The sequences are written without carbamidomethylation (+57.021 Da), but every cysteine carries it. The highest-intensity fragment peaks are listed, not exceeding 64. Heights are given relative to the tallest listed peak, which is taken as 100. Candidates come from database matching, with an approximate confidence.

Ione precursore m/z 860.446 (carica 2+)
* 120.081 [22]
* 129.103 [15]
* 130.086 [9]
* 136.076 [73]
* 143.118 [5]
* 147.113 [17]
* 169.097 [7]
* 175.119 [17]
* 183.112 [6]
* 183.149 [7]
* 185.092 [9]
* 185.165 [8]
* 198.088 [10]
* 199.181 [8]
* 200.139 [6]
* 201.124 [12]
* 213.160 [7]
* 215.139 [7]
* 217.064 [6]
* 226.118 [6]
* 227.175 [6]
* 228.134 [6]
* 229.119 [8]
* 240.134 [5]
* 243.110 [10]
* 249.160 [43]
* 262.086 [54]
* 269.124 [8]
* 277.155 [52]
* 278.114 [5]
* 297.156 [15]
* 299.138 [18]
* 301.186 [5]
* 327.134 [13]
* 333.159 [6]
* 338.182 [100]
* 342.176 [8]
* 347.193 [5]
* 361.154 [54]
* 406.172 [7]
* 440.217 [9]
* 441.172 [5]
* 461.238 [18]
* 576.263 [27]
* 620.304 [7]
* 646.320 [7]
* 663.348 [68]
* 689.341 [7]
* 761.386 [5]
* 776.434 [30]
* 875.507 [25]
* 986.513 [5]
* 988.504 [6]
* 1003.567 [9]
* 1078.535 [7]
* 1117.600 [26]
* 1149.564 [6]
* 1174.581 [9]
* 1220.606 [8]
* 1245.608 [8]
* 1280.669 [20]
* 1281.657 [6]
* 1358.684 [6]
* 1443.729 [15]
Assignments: 175.119: y1 +R, 338.182: y2 +Y, 663.348: y5 +PLD, 776.434: y6 +I, 875.507: y7 +V, 1003.567: y8 +Q, 1117.600: y9 +N, 1280.669: y10 +Y, 1443.729: y11 +Y, 277.155: b2 +IY, 440.217: b3 +Y, 646.320: y5-NH3, 249.160: a2, 185.165: internal-VI-CO, 200.139: internal-QV-CO, 201.124: internal-LD-CO, 213.160: internal-VI, 228.134: internal-QV, 229.119: internal-LD, 243.110: internal-NQ, 278.114: internal-YN, 299.138: internal-YY-CO, 327.134: internal-YY, 342.176: internal-NQV, 406.172: internal-YNQ, 136.076: imm(Y)
Leading candidate: IYYYNQVIPLDYR
P(correct): 99%
Monoisotopic mass: 1718.8668 Da | Backbone bonds with an ion: 9 of 12 | From protein: IntraMembrane Protease (IMPAS) family (imp-1, Q564X0) | Protein positions: 107-119 | Stretches of unproven order: I1-Y2, P9-D11

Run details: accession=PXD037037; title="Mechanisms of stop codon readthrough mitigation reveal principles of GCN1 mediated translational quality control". The study's record names Caenorhabditis elegans and Homo sapiens. Proteolytic enzyme: trypsin. How were the spectra acquired? On Q Exactive HF, using HCD.